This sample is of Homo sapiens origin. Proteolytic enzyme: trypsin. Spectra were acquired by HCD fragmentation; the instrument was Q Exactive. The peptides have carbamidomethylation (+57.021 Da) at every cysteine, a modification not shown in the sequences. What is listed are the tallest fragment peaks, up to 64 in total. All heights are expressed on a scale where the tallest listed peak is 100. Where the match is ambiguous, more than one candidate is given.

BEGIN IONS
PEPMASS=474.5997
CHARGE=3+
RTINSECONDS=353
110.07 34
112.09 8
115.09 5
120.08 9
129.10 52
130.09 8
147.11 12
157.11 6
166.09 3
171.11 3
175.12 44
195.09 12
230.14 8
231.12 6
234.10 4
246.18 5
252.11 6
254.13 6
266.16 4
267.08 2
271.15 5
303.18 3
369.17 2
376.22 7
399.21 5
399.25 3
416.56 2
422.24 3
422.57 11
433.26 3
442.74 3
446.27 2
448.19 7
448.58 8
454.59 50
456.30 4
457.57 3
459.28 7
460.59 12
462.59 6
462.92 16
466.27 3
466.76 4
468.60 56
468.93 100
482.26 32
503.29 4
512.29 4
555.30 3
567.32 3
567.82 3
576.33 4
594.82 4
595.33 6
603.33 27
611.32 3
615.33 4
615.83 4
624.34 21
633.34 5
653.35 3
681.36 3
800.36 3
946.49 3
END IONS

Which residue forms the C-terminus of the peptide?
R (arginine).

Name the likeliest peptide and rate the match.
NRQPVRPDQRR
ID confidence: 99%
Close rivals: none in contention

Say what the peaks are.
112.09,imm(R-NH3)
157.11,y1-H2O
175.12,y1
230.14,y3²⁺
254.13,b2-NH3
271.15,b2
376.22,b6²⁺
399.21,b3
459.28,y3
468.60,p-H2O³⁺
468.93,p-NH3³⁺
482.26,b8²⁺
503.29,y8-H2O²⁺
512.29,y8²⁺
567.32,y9-H2O²⁺
567.82,y9-NH3²⁺
576.33,y9²⁺
595.33,b5
615.33,b10-H2O²⁺
615.83,b10-NH3²⁺
624.34,b10²⁺
653.35,y5-H2O
946.49,b8-NH3

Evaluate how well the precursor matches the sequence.
Theoretical m/z 474.5993; mass error +0.9 ppm.

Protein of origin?
Striated muscle preferentially expressed protein kinase (SPEG, Q15772), residues 905 to 915.